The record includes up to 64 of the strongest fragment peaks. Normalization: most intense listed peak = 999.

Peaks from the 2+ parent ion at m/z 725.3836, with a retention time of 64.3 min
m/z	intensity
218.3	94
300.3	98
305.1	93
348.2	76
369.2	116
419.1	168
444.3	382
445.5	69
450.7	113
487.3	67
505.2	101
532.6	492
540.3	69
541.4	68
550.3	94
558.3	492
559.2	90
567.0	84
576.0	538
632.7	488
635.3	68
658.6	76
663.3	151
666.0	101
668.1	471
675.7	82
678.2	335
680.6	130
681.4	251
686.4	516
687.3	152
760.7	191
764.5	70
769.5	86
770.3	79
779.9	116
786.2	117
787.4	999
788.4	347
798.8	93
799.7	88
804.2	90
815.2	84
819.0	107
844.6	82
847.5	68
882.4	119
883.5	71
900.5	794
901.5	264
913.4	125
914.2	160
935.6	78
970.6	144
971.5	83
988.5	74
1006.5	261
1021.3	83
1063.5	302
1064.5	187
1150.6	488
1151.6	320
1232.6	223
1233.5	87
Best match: DAISYITKNPEAK
Probability: 0.99
Competing matches: -
Formula: C64H104N16O22 | Calculated mass: 1448.7511 Da | Mass error: +1.1 ppm | Matched intensity: 71% | Organism: Schizosaccharomyces pombe | Residues whose order the peaks leave open: P10-E11, A12-K13
Ion assignments:
218.3,y2
300.3,b3
369.2,b4-18
444.3,y4
445.5,y4 13C
450.7,y8^2
532.6,y9^2
540.3,y5-18
550.3,b5
558.3,y5
559.2,y5 13C
576.0,y10^2
632.7,y11^2
635.3,a6
663.3,b6
668.1,y12^2
686.4,y6
687.3,y6 13C
764.5,b7
769.5,y7-18
787.4,y7
788.4,y7 13C
900.5,y8
901.5,y8 13C
988.5,b9-18
1006.5,b9
1063.5,y9
1064.5,y9 13C
1150.6,y10
1151.6,y10 13C
1232.6,b11
1233.5,b11 13C

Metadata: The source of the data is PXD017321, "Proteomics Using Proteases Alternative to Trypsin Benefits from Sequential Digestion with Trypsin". The specimen is from Schizosaccharomyces pombe OY26. Instrument: LTQ Orbitrap Elite, CID. Fragment m/z values are accurate only to about 0.5.